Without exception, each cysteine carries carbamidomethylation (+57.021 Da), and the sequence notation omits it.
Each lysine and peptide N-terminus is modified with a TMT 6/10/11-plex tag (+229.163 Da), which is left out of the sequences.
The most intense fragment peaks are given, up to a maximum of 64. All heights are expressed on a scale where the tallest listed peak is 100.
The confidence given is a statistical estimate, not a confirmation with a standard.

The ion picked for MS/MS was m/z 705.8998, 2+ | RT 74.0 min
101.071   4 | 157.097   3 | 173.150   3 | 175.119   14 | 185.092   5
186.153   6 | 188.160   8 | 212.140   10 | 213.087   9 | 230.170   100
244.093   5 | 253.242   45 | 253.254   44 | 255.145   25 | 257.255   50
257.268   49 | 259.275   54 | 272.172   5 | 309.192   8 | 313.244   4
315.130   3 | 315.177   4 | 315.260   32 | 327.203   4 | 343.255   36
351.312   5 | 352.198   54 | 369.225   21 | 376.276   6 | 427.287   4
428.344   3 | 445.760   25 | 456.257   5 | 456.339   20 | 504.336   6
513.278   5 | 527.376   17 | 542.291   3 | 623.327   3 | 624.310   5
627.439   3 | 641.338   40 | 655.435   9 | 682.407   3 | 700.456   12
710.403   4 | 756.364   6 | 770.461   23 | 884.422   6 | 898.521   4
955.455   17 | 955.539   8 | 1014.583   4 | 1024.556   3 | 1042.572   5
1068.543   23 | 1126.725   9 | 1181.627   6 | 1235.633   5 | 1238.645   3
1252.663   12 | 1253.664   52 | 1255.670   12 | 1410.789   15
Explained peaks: [(230.170, "cleaved tag"), (352.198, "y3-17"), (641.338, "y6"), (343.255, "b1"), (315.260, "a1"), (255.145, "y2-17"), (1068.543, "y10"), (770.461, "b5"), (369.225, "y3"), (456.339, "b2"), (527.376, "b3"), (955.455, "y9"), (1410.789, "precursor"), (175.119, "y1"), (655.435, "b4"), (955.539, "b7"), (756.364, "y7"), (884.422, "y8"), (1042.572, "b8"), (513.278, "y5"), (624.310, "y6-17"), (272.172, "y2"), (456.257, "y4"), (1014.583, "a8"), (101.071, "Imm-Q"), (898.521, "b6"), (623.327, "y6-18"), (1024.556, "b8-18"), (428.344, "a2"), (315.130, "AQD internal"), (627.439, "a4")]
Best candidate: IIAQDQGSPPR
Assignment confidence: confident, 99%
Next best: none
Modifications: only the fixed ones | Error: +1.5 ppm | Cleavages seen: 10 of 10 | Protein match: Cadherin domain-containing protein (MGAL_10B071601, A0A8B6GW69)

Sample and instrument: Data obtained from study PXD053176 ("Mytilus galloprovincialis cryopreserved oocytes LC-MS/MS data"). Species: Mytilus galloprovincialis. Sample details: material: oocytes; multiplexed conditions: seawater control, DMSO 1.5 M, ethylene glycol 1.5 M, each cryoprotectant with flash freezing or monitored slow freezing; fraction: 4. Digested with trypsin. Instrument | LTQ Orbitrap Elite.